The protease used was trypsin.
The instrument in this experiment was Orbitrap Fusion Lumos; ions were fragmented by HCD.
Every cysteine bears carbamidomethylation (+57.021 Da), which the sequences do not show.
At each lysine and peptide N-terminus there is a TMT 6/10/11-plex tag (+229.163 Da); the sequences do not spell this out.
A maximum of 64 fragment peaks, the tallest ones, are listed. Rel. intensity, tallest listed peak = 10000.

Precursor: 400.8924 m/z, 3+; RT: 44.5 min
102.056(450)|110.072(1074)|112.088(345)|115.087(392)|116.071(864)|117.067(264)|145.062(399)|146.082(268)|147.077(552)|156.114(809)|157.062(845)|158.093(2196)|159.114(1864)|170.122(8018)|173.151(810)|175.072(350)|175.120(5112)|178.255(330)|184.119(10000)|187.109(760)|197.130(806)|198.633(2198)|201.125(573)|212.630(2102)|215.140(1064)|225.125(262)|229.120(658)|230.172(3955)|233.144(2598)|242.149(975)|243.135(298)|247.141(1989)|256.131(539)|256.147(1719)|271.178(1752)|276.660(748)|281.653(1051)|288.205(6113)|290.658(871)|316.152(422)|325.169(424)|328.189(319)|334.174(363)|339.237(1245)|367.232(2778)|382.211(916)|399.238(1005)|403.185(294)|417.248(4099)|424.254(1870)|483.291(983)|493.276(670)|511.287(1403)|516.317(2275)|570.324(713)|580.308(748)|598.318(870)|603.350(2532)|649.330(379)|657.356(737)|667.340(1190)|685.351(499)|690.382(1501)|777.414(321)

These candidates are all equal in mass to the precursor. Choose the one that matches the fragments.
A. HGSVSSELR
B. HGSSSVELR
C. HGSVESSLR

Answer: B

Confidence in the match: very strong
Interpreted peaks: b1 2+ (184.119); y2 (288.205); y1 (175.120); y3 (417.248); whole tag (230.172); b1 (367.232); y5 (603.350); y4 (516.317); y1-NH3 (158.093); b2 2+ (212.630); b3-H2O 2+ (247.141); b2 (424.254); int SV-CO (159.114); y2-NH3 (271.178); b3 2+ (256.147); y6 (690.382); b3 (511.287); a1 (339.237); b5-H2O (667.340); Imm-H (110.072); int EL-CO (215.140); y3-H2O (399.238); a3 (483.291); b4-H2O 2+ (290.658); b4 (598.318); int SS-H2O (157.062); int SV (187.109); b4-H2O (580.308); a5 (657.356); a4 (570.324); b3-H2O (493.276); int VE (229.120); int VE-CO (201.125); int SS-CO (147.077); b5 (685.351); Imm-E (102.056); int SVE (316.152); int GS (145.062); b5-H2O 2+ (334.174); int SS (175.072); Imm-R-NH3 (112.088); y7 (777.414); int EL (243.135); int SSVE (403.185); int GS-CO (117.067); int EL-H2O (225.125)